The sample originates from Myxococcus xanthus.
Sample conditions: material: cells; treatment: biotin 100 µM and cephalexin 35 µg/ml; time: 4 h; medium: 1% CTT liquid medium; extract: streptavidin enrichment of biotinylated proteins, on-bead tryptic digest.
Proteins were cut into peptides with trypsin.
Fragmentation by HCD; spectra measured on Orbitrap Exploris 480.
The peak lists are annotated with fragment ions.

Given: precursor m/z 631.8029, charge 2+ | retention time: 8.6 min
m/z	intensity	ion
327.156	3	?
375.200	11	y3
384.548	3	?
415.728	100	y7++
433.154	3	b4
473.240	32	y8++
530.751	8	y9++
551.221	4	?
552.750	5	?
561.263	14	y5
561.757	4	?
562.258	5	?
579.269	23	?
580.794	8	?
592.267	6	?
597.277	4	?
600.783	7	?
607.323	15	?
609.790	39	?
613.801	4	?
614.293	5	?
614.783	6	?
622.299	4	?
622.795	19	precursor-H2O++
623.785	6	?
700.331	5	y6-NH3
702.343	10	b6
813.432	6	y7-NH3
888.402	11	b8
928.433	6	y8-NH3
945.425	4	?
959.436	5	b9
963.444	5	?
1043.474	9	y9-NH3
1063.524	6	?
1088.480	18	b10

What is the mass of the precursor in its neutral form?
Using (m/z − 1.00728) × 2, the mass is 1261.591 Da.

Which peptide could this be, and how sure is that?
1. TTDDLRGEAER (99%)